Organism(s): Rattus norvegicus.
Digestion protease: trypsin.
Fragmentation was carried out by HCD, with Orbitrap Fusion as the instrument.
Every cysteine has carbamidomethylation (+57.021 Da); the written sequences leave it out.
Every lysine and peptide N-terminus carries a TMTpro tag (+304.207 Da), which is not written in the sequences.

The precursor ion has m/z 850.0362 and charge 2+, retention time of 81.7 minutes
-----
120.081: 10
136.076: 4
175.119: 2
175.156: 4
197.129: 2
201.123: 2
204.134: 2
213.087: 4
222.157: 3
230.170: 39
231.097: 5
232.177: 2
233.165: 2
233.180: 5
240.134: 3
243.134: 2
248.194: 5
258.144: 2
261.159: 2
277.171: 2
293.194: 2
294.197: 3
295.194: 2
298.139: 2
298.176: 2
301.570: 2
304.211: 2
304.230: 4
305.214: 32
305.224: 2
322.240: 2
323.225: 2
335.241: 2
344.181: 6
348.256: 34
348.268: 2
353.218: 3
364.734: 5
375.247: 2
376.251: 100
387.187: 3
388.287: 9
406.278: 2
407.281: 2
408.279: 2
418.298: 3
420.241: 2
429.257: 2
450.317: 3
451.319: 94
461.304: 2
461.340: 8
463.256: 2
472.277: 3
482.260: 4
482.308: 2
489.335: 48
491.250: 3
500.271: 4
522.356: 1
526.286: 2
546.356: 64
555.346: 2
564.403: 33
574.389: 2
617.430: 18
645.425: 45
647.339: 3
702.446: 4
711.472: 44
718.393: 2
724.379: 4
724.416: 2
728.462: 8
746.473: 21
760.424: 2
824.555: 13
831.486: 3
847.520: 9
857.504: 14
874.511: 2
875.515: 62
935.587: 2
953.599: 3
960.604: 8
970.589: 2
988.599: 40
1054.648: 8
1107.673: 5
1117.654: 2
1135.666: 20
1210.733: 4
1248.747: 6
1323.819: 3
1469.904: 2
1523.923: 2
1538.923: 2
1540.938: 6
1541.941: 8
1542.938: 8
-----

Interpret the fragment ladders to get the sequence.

Neutral precursor mass: 1698.058 Da, from m/z 850.0362 at charge 2+.

y-ion ladder, read starting at the C-terminus, from H2O plus a proton (19.018):
y1 451.319: +432.301 = K(+304.21)
y2 564.403: +113.084 = L/I
y3 711.472: +147.069 = F
y4 824.555: +113.083 = L/I
y5 953.599: +129.044 = E
y6 1054.648: +101.049 = T
y? 1210.733: +156.085 = a gap (could be R, or G + V, in either order)
y? 1323.819: +113.086 = L/I
Final y -> MH+: 375.25 = A with the terminal +304.21

b-ion ladder, read starting at the N-terminus, from a single proton (1.007):
b1 376.251: +375.244 = A with the terminal +304.21
b2 489.335: +113.084 = L/I
b3 546.356: +57.021 = G
b4 645.425: +99.069 = V
b5 746.473: +101.048 = T
b6 875.515: +129.042 = E
b7 988.599: +113.084 = L/I
b8 1135.666: +147.067 = F
b9 1248.747: +113.081 = L/I
Last b -> MH+ - H2O (whole peptide): 432.31 = K(+304.21)

Match = ALGVTEIFIK, mass (calc.) = 1698.058 Da. Note that the steps do not separate L from I.

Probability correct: 0.99
Peak annotations:
imm F	120.08
internal VT	201.12
internal TE-H2O	213.09
internal TE	231.10
internal IF-CO	233.17
internal GVT-H2O	240.13
internal EI	243.13
internal GVT	258.14
internal IF	261.16
intact tag	305.21
internal TEI	344.18
a_1	348.26
b_1	376.25
internal GVTE	387.19
y_1	451.32
a_2	461.34
b_2	489.34
internal TEIF	491.25
b_3	546.36
y_2	564.40
a_4	617.43
b_4	645.43
y_3	711.47
b_5-H2O	728.46
b_5	746.47
y_4	824.56
a_6	847.52
b_6-H2O	857.50
b_6	875.52
y_5-H2O	935.59
y_5	953.60
a_7	960.60
b_7-H2O	970.59
b_7	988.60
y_6	1054.65
a_8	1107.67
b_8-H2O	1117.65
b_8	1135.67
y_8	1210.73
b_9	1248.75
y_9	1323.82